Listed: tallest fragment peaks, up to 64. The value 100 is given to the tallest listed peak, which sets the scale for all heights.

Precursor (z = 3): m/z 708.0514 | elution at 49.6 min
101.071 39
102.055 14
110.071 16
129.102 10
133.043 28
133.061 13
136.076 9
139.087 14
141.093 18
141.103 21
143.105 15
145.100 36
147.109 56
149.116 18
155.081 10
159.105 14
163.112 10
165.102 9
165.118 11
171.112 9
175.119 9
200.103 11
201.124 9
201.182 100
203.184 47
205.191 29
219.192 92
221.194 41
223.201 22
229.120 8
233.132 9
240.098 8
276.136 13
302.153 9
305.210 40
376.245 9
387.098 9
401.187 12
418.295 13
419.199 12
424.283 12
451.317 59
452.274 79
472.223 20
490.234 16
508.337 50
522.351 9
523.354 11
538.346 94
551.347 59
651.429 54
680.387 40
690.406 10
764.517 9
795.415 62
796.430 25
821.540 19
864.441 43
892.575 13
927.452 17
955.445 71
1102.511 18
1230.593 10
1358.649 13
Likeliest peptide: [iTRAQ8plex]-FVEDC[Carbamidomethyl]FQAGIISK[iTRAQ8plex]
Confidence: confident
Modified residues: an iTRAQ 8-plex tag on the N-terminus, carbamidomethylation on C5 and an iTRAQ 8-plex tag on K13
Elemental formula: C82[13C]14H152N22[15N]2O27S
Calculated mass: 2121.1390 Da
Precursor mass error: -3.1 ppm
Intensity explained: 45%
Cleavages seen: 12 of 12
Stretches of unproven order: none
Assignments:
101.071 → imm. Q
102.055 → imm. E
133.043 → imm. C(cam)
305.210 → whole tag
424.283 → a1
451.317 → y1
452.274 → b1
523.354 → a2
538.346 → y2
551.347 → b2
651.429 → y3
680.387 → b3
764.517 → y4
795.415 → b4
821.540 → y5
892.575 → y6
927.452 → a5
955.445 → b5
1102.511 → b6
1358.649 → b9

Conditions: This one is from Capra hircus. Sample conditions: strain: Anhui white goat; material: ovary; itraq mix: prepubertal and pubertal ovaries. The digestion used trypsin. The experiment used Q Exactive HF as its mass spectrometer.